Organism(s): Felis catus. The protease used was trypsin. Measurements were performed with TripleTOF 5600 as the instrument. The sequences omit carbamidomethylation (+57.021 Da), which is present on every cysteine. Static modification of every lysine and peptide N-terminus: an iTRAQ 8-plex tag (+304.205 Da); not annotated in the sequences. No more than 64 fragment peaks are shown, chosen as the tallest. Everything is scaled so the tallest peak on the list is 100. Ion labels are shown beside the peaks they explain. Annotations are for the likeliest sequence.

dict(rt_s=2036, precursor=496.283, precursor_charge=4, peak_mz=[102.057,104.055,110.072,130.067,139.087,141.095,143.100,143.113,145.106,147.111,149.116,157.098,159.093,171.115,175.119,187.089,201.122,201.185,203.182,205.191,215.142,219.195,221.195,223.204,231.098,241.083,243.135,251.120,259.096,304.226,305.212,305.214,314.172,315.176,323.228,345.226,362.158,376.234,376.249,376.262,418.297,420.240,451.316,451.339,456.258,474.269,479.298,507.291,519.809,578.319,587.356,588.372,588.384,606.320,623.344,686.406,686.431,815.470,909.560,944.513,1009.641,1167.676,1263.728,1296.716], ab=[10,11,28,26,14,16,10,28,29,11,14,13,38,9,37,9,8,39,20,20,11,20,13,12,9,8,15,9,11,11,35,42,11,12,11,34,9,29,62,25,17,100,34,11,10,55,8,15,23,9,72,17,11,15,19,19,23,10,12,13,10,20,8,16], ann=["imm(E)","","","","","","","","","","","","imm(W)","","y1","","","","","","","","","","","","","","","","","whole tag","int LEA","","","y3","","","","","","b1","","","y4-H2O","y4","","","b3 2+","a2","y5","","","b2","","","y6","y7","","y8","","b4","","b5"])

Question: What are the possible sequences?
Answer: DWKEEVLEAVR
Assignment confidence: secure, 99%

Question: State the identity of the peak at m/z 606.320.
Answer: Identity of m/z 606.320: b2 - the first 2 residues (DW), charge 1+.

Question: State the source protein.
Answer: Ubiquitin-like domain-containing protein (OASL, A0ABI7YZC6), residues 28 to 38.

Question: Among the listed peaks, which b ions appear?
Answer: b1, b2, b3, b4 and b5.

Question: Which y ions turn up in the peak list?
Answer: y1, y3, y4, y5, y6, y7 and y8.